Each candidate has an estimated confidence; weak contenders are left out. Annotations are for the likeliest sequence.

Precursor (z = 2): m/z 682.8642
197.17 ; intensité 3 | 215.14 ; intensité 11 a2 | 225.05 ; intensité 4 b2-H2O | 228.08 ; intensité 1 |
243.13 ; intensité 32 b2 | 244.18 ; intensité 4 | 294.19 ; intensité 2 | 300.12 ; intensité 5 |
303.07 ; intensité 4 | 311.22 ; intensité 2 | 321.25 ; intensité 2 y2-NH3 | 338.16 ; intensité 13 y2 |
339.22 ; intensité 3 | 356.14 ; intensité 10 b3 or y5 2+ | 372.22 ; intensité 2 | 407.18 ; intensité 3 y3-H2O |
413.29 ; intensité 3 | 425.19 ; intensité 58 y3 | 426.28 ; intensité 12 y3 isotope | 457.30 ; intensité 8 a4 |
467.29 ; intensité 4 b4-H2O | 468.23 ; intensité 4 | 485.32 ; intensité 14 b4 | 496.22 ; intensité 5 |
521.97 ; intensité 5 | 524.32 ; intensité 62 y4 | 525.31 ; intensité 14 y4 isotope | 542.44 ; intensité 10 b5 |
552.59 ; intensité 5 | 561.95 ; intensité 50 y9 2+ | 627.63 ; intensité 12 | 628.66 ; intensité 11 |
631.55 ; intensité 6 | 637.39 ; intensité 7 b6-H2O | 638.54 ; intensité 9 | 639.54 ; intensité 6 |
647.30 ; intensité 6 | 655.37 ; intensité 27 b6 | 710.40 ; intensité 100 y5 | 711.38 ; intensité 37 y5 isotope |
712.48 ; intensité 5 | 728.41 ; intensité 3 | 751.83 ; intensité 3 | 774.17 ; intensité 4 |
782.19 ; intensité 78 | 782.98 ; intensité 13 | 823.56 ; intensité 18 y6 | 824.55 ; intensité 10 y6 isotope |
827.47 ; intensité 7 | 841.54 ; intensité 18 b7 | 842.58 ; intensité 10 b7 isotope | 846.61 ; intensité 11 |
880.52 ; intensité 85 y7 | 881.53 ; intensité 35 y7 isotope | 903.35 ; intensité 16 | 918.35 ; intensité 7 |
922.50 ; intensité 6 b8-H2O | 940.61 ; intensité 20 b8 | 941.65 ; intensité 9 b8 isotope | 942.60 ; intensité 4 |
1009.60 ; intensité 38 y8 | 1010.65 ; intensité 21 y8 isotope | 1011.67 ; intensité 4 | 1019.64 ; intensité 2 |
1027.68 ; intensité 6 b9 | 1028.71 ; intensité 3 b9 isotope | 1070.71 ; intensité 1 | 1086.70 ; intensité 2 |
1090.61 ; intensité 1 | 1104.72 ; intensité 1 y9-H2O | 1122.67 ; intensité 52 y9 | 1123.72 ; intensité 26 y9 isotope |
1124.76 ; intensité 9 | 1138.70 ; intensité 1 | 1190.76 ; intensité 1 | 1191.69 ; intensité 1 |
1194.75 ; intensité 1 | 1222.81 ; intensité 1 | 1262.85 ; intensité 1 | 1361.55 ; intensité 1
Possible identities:
  LELEGLWVSYR [99%]
PTMs: none
Theoretical neutral mass: 1363.7136 Da
Error: +0.2 ppm
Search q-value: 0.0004
Stretches of unproven order: L1-E2, Y10-R11

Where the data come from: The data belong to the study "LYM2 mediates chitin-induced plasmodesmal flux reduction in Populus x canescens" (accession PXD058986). The sample originates from Populus tremula x Populus alba. Conditions of this sample: strain: INRA 717-1B4; material: leaf; extract: chitin bead affinity pull-down, SDS-PAGE gel slice in-gel tryptic digest. The protein sample was treated with trypsin for digestion. Recorded on LTQ Orbitrap Velos. Expect fragment mass errors of up to 0.5 m/z.